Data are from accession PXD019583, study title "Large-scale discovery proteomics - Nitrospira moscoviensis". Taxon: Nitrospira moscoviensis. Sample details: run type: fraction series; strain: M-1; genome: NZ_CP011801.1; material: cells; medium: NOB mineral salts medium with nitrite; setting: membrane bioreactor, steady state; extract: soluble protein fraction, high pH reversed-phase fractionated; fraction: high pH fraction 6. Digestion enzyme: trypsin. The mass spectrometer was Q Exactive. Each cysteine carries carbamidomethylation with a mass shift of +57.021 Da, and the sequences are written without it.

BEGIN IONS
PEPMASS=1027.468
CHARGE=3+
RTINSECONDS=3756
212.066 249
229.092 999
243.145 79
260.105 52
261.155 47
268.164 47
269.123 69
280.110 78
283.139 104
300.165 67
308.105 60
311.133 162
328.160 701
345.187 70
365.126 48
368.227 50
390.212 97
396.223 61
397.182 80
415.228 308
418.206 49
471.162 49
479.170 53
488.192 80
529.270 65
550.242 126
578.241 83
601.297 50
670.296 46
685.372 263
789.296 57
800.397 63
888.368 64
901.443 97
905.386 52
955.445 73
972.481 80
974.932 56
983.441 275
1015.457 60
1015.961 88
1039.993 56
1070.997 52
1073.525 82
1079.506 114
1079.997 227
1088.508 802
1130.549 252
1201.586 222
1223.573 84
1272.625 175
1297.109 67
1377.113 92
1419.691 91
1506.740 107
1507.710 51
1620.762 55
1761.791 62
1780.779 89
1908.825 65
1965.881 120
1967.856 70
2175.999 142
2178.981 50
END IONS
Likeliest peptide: NNVCFGGGVPIGGACNSFAAGTATN[Deamidated]RNPGNK
Chance of being right: 98%
Modifications: deamidation on N25
Elemental formula: C127H198N42O44S2
Calculated mass: 3079.3989 Da
Share of listed intensity explained: 81%
Bonds covered: 19 of 30
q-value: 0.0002
From protein: Alginate export domain-containing protein (NITMOv2_4425, A0A0K2GIM6)
Position in protein: 91-121
Measured neutral mass: 3079.382 Da
Order not shown by the fragments: G6-V9, P10-I11, G12-C15, N16-S17, P28-G29, N30-K31
Interpreted peaks: 212.066 [b2-17]; 229.092 [b2]; 243.145 [y2-18]; 260.105 [int(VC)]; 261.155 [y2]; 268.164 [int(PIG)]; 269.123 [int(NPG)]; 280.110 [int(CF-28)]; 300.165 [a3]; 308.105 [int(CF)]; 311.133 [b3-17]; 328.160 [b3]; 365.126 [int(CFG)]; 396.223 [int(PIGGA)]; 415.228 [y4]; 471.162 [b4-17]; 488.192 [b4]; 529.270 [y5]; 601.297 [y12^2+]; 685.372 [y6]; 789.296 [b8-17]; 800.397 [y7]; 888.368 [b9-17]; 901.443 [y8]; 905.386 [b9]; 972.481 [y9]; 974.932 [y20-17^2+]; 983.441 [y20^2+]; 1073.525 [y10]; 1079.506 [y22-18^2+]; 1079.997 [y22-17^2+]; 1088.508 [y22^2+]; 1130.549 [y11]; 1201.586 [y12]; 1223.573 [y26^2+]; 1272.625 [y13]; 1297.109 [y27^2+]; 1377.113 [y28^2+]; 1419.691 [y14]; 1620.762 [y16]; 1965.881 [y20]; 2175.999 [y22]